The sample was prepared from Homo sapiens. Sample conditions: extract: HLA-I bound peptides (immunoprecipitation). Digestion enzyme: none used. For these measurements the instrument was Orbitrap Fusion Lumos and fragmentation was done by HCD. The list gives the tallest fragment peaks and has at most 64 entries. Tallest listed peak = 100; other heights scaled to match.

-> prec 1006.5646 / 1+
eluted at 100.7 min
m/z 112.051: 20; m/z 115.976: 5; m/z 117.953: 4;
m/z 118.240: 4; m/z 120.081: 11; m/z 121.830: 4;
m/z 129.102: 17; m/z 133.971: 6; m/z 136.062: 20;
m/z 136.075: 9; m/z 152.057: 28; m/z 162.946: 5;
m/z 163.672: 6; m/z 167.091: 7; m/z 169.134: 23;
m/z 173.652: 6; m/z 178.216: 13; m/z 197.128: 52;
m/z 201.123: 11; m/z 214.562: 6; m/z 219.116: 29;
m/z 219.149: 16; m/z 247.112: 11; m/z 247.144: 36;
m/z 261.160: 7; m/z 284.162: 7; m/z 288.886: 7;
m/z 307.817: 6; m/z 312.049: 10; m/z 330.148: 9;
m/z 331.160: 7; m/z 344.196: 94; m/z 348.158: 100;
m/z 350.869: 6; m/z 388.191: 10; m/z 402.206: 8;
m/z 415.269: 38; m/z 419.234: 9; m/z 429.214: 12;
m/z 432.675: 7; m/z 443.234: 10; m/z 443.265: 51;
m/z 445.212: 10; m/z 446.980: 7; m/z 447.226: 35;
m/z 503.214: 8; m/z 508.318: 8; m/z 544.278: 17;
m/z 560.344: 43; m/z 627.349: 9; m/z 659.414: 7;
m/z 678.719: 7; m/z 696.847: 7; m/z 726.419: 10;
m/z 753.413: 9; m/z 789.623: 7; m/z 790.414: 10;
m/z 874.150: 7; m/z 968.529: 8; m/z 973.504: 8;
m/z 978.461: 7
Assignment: SLM(ox)VPVFVV (confident)
Mods: oxidation on M3
Molecular formula: C48H79N9O12S
Monoisotopic mass: 1005.5569 Da
Explained intensity: 44%
Bonds covered: 5 of 8
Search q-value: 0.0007
Neutral mass: 1005.557 Da
Labelled peaks: 120.081 immonium F | 201.123 b2 | 284.162 b3-64 | 344.196 int PVF | 348.158 b3 | 419.234 a4 | 429.214 b4-18 | 443.234 int M(ox)VPV | 443.265 int VPVF | 447.226 b4 | 544.278 b5 | 560.344 y5 | 659.414 y6 | 726.419 b7-64 | 790.414 b7